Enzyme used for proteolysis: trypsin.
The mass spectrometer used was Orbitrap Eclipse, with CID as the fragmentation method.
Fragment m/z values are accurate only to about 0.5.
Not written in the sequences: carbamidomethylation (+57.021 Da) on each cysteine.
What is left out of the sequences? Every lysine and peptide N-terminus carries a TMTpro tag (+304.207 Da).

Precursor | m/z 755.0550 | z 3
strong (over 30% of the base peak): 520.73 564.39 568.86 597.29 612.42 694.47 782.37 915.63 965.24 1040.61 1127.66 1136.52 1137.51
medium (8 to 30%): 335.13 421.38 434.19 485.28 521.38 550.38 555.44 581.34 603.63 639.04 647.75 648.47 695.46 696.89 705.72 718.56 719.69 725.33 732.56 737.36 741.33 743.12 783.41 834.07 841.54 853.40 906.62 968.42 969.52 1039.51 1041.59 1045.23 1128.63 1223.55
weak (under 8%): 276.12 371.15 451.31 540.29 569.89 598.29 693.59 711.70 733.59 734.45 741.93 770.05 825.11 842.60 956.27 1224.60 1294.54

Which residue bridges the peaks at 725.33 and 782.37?
A difference of 57.04 is observed; it matches glycine (G), residue mass 57.02.

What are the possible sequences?
LYIFQASPADAGQYVCR, 0.99

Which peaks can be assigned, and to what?
m/z 335.13: y2+ +CR
m/z 434.19: y3+ +V
m/z 597.29: y4+ +Y
m/z 725.33: y5+ +Q
m/z 782.37: y6+ +G
m/z 853.40: y7+ +A
m/z 968.42: y8+ +D
m/z 1039.51: y9+ +A
m/z 520.73: y9++
m/z 1136.52: y10+ +P
m/z 568.86: y10++
m/z 1223.55: y11+ +S
m/z 612.42: y11++
m/z 1294.54: y12+ +A
m/z 647.75: y12++
m/z 711.70: y13++ +Q
m/z 581.34: b2+ +LY
m/z 694.47: b3+ +I
m/z 841.54: b4+ +F
m/z 421.38: b4++
m/z 969.52: b5+ +Q
m/z 1040.61: b6+ +A
m/z 1127.66: b7+ +S
m/z 648.47: b9++ +PA
m/z 741.33: b11++ +DA
m/z 770.05: b12++ +G
m/z 834.07: b13++ +Q
m/z 915.63: b14++ +Y
m/z 965.24: b15++ +V
m/z 1045.23: b16++ +C
m/z 696.89: b10-H2O++
m/z 732.56: b11-H2O++
m/z 825.11: b13-H2O++
m/z 906.62: b14-H2O++
m/z 598.29: y4+ isotope
m/z 695.46: b3+ isotope
m/z 783.41: y6+ isotope
m/z 842.60: b4+ isotope
m/z 1041.59: b6+ isotope
m/z 1128.63: b7+ isotope
m/z 1137.51: y10+ isotope

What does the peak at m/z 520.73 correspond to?
m/z 520.73 = y9++; the last 9 residues (ADAGQYVCR), charge 2+.